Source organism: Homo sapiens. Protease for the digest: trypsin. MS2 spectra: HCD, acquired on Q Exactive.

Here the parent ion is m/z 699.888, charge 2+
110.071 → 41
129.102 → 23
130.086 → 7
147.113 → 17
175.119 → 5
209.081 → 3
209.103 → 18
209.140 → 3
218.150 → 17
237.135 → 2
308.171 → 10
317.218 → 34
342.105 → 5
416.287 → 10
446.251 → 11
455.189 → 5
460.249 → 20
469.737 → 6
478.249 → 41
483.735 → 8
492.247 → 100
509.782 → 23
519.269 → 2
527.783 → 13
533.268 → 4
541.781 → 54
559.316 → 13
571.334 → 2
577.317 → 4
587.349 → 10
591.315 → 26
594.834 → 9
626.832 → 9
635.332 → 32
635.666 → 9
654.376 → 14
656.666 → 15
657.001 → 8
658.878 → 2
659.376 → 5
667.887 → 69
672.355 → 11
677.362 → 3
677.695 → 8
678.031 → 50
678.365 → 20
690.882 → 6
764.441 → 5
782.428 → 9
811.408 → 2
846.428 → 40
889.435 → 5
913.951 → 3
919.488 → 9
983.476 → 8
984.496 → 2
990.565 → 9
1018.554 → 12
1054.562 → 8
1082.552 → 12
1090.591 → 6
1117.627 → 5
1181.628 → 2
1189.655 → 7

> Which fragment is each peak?
| m/z | ion |
|---|---|
| 110.07 | immonium H |
| 129.10 | y1-H2O |
| 130.09 | y1-NH3 |
| 147.11 | y1 |
| 209.14 | int(HV-CO) |
| 218.15 | y2 |
| 237.14 | int(HV) |
| 317.22 | y3 |
| 416.29 | y4 |
| 483.74 | b8-NH3++ |
| 492.25 | b8++ |
| 533.27 | b9-NH3++ |
| 541.78 | b9++ |
| 571.33 | b5-CH4SO |
| 591.32 | b10++ |
| 626.83 | b11++ |
| 635.33 | b5 |
| 667.89 | precursor-CH4SO++ |
| 690.88 | precursor-H2O++ |
| 764.44 | y7 |
| 782.43 | b7-CH4SO |
| 846.43 | b7 |
| 919.49 | b8-CH4SO |
| 1018.55 | b9-CH4SO |
| 1054.56 | a9 |
| 1082.55 | b9 |
| 1117.63 | b10-CH4SO |
| 1181.63 | b10 |

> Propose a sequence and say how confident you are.
#1 M(+15.99)RIFAPNHVVAK - 99%